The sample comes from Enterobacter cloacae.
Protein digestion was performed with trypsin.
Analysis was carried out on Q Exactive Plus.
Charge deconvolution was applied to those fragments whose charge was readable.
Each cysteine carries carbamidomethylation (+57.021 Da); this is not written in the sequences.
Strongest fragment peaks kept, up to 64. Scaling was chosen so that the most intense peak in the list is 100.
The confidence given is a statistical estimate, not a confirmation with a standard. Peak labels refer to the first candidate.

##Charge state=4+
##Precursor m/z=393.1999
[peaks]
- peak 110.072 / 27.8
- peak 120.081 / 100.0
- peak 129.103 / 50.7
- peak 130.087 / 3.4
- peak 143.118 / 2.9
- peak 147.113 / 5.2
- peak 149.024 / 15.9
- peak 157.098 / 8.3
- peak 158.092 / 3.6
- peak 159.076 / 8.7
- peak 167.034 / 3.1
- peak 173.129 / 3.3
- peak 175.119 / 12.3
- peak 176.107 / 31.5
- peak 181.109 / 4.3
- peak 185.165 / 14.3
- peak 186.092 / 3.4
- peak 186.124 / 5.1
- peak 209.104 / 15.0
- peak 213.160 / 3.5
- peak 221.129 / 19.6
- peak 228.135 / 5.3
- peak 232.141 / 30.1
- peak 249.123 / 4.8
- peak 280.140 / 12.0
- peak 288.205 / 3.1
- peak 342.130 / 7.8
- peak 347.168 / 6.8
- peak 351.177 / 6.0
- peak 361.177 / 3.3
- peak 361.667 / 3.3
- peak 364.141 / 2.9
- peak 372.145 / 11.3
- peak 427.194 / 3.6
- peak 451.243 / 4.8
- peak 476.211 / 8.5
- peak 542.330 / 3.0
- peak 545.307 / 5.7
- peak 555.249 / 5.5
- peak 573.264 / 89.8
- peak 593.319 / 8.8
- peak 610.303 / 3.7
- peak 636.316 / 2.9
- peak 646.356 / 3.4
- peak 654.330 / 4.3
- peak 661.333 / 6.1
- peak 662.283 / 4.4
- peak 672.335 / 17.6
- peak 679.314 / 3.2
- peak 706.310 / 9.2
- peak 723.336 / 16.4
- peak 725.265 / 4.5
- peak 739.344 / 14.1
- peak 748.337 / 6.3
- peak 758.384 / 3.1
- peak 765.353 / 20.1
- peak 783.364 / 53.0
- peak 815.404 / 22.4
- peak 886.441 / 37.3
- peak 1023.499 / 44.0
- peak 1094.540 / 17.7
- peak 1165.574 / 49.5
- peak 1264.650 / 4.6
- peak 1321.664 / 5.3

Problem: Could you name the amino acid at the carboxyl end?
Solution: The residue is arginine (R).

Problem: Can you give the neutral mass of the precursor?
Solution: Result 1568.770 Da; calc: (m/z − 1.00728) × 4.

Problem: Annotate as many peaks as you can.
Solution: imm H 110.072, imm F 120.081, GV-CO internal 129.103, GV internal 157.098, y1-NH3 158.092, TG internal 159.076, y1 175.119, AH-CO internal 181.109, GK internal 186.124, AH internal 209.104, a2 221.129, GVA internal 228.135, y2 232.141, b2 249.123, AAH internal 280.140, PED internal 342.130, y3 347.168, AAHA internal 351.177, y4 476.211, y5-H2O 555.249, y5 573.264, y14++ 661.333, y7 758.384, y8 815.404, y9 886.441, y10 1023.499, y11 1094.540, y12 1165.574, y13 1264.650, y14 1321.664

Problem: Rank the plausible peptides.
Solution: FTGVAAHAGGKPEDGR
Confidence in the match: 0.99

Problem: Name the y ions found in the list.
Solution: y1, y2, y3, y4, y5, y7, y8, y9, y10, y11, y12, y13 and y14.

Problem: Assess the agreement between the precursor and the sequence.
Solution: Computed m/z 393.1997, giving +0.6 ppm error.

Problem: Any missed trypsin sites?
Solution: No missed cleavages.